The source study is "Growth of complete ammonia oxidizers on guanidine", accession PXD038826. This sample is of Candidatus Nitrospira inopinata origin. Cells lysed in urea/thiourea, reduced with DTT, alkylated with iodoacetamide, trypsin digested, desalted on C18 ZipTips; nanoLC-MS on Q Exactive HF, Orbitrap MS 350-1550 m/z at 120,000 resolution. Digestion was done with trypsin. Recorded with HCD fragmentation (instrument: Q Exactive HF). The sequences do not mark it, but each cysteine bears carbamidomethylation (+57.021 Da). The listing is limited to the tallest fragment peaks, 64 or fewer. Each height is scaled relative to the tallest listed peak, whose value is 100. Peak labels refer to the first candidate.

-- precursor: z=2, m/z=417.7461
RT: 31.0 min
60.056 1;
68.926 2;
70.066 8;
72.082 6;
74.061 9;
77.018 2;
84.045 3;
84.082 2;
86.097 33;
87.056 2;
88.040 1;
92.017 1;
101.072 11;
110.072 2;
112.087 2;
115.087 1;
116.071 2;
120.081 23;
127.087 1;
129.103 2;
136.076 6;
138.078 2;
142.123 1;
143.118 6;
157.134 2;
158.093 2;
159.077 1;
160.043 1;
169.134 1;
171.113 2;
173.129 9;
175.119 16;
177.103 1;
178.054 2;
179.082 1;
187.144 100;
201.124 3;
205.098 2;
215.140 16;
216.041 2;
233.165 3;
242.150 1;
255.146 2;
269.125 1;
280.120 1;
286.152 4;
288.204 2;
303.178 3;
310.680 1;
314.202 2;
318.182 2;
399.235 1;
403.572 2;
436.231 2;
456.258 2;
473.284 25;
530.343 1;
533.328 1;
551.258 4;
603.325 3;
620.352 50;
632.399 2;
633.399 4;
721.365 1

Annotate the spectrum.
a2 (187.144) | y5 (620.352) | Imm-L/I (86.097) | y4 (473.284) | Imm-F (120.081) | y1 (175.119) | b2 (215.140) | Imm-Q (101.072) | a1 (74.061) | internal-GL-CO (143.118) | y2-NH3 (286.152) | Imm-Q-NH3 (84.045) | y2 (303.178) | y5-NH3 (603.325) | Imm-R-NH3 (112.087) | internal-FG (205.098) | y1-NH3 (158.093) | internal-GL (171.113) | y4-NH3 (456.258) | internal-LFG (318.182) | y5 2+ (310.680) | internal-FG-CO (177.103) | internal-LQ (242.150) | y3-NH3 (399.235)

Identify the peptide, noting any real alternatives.
- TLFGLQR [strong]

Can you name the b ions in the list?
b2.

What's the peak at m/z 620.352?
The peak at m/z 620.352 belongs to y5, i.e. the last 5 residues (FGLQR), charge 1+.

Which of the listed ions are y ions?
y1, y2, y4 and y5.

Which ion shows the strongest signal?
m/z 187.144, ion a2, the first 2 residues (TL), charge 1+, minus CO.